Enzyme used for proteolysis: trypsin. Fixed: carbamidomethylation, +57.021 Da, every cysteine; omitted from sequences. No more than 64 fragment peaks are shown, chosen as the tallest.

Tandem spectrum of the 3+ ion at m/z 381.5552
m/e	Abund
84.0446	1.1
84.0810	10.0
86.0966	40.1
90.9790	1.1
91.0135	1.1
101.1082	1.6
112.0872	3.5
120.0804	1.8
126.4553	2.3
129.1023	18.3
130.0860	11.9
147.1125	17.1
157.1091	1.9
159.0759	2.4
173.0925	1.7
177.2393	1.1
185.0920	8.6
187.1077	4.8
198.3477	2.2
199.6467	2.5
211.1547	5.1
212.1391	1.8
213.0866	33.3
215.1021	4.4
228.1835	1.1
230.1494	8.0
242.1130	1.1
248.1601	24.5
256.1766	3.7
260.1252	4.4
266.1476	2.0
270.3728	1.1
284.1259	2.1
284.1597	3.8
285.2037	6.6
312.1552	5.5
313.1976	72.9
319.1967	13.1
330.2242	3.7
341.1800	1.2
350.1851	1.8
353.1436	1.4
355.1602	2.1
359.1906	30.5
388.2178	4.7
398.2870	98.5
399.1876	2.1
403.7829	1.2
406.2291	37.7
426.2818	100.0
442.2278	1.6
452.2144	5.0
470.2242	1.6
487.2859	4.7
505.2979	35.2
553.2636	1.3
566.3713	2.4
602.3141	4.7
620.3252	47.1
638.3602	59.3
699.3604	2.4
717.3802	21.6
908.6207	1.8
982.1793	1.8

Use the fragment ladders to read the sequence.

Precursor at m/z 381.5552 and 3+, hence neutral mass 1141.644 Da.

We read the y series from the C-terminus, starting from water plus a proton (19.018):
y1 147.1125: +128.0947 = K
y2 248.1601: +101.0476 = T
y3 319.1967: +71.0366 = A
y4 406.2291: +87.0324 = S
y5 505.2979: +99.0688 = V
y6 620.3252: +115.0273 = D
y7 717.3802: +97.0550 = P
Final y -> MH+: 425.27 = residues left unassigned

Stepping through the b ions from the N-terminus, beginning from a proton (1.007):
b2 256.1766: +255.1693 = possibly R + V
b3 313.1976: +57.0210 = G
b4 426.2818: +113.0842 = L/I
b6 638.3602: +212.0784 = possibly D + P

What the steps support is <gap 255.1693>GLPDVSATK; they leave the rest open. L stands for leucine or isoleucine, which have the same mass.

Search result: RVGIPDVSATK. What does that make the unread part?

255.1693 = RV (calculated 255.170)
Total: 1141.646 Da calculated, 1141.644 Da from the precursor.

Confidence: 99%
Matched peaks: 147.1125 = y1 | 248.1601 = y2 | 319.1967 = y3 | 406.2291 = y4 | 505.2979 = y5 | 620.3252 = y6 | 717.3802 = y7 | 359.1906 = y7^2 | 256.1766 = b2 | 313.1976 = b3 | 426.2818 = b4 | 638.3602 = b6 | 129.1023 = y1-18 | 130.0860 = y1-17 | 230.1494 = y2-18 | 388.2178 = y4-18 | 487.2859 = y5-18 | 602.3141 = y6-18 | 699.3604 = y7-18 | 350.1851 = y7-18^2 | 120.0804 = b2-17^2 | 228.1835 = a2 | 285.2037 = a3 | 398.2870 = a4 | 159.0759 = SA internal | 173.0925 = AT internal | 185.0920 = PD-28 internal | 187.1077 = VS internal | 213.0866 = PD internal | 215.1021 = DV internal | 242.1130 = SAT-18 internal | 260.1252 = SAT internal | 312.1552 = PDV internal | 399.1876 = PDVS internal | 470.2242 = PDVSA internal | 84.0810 = immonium K-17 | 86.0966 = immonium L/I | 101.1082 = immonium K | 112.0872 = immonium R-17